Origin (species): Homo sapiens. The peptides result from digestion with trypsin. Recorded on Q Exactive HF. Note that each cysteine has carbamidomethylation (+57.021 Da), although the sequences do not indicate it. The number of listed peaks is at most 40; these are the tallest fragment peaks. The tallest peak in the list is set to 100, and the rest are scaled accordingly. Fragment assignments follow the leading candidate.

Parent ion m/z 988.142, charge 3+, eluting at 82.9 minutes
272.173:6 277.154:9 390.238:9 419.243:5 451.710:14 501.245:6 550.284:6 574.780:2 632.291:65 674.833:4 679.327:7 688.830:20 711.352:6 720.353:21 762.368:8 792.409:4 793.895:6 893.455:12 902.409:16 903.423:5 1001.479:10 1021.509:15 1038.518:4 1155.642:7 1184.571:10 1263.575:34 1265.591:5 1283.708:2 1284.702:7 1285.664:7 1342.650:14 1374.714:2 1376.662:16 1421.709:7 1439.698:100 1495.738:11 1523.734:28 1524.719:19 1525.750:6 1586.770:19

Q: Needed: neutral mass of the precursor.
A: 2961.404 Da, found by subtracting 1.00728 from the m/z and multiplying the difference by 3.

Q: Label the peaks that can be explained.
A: 272.173: y2, 419.243: y3, 550.284: y4, 679.327: y5, 792.409: y6, 893.455: y7, 1021.509: y8, 1184.571: y9, 1342.650: y11, 1439.698: y12, 720.353: y12 2+, 1586.770: y13, 793.895: y13 2+, 902.409: b8, 451.710: b8 2+, 1001.479: b9, 501.245: b9 2+, 574.780: b10 2+, 1263.575: b11, 632.291: b11 2+, 1376.662: b12, 688.830: b12 2+, 1523.734: b13, 762.368: b13 2+, 711.352: y12-H2O 2+, 1495.738: a13

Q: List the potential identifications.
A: HRGVYSSDVFDIFPGTYQTLEMFPR - confident, 99%

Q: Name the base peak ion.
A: m/z 1439.698 is labelled y12, which refers to the last 12 residues (PGTYQTLEMFPR), charge 1+.

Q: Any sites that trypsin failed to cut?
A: The sequence shows 1: after R2.

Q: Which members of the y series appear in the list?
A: y2, y3, y4, y5, y6, y7, y8, y9, y11, y12 and y13.

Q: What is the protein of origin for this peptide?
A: Ceruloplasmin (CP, P00450), residues 1007 to 1031.